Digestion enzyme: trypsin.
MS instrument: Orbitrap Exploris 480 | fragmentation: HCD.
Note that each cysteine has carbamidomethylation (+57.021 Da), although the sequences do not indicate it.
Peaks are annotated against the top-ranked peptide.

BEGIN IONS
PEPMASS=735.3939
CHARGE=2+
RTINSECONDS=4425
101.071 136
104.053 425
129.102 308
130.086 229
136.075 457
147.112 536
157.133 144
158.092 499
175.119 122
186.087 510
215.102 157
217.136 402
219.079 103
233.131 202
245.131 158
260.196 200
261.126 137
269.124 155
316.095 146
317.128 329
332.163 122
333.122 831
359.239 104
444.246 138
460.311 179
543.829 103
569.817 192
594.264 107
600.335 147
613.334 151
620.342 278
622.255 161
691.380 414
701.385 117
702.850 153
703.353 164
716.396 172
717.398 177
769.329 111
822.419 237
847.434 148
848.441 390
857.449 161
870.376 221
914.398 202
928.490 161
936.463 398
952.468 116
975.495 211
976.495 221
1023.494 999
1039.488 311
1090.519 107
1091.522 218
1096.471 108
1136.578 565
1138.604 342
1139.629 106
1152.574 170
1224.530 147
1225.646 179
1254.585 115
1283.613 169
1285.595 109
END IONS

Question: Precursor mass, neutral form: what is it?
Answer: 1468.773 Da, calculated as (m/z − 1.00728) × 2.

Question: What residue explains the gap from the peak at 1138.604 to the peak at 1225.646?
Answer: Between the peaks lies a gap of 87.042, matching serine (S), for which the residue mass is 87.032.

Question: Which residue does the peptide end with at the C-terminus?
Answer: Residue: lysine (K).

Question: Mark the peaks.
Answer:
147.112  y1 +K
444.246  y4 +PEA
857.449  y7 +YIH
928.490  y8 +A
1138.604  y10 +PL
569.817  y10²⁺
1225.646  y11 +S
245.131  b2 +MI
332.163  b3 +S
613.334  b6 +PLA
129.102  y1-H2O
130.086  y1-NH3
217.136  a2
104.053  immonium M
136.075  immonium Y

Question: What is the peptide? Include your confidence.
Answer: MISPLAYIHPEAK
Assignment confidence: almost certain
Probably mixed in: NAM(+15.99)LSNMACSLIK [z=2] - b2 186.087, y2 260.196, b3 333.122, y4 460.311, y5 620.342, y6 691.380, y7 822.419, y8 936.463, y9 1023.494, y10 1136.578, y11 1283.613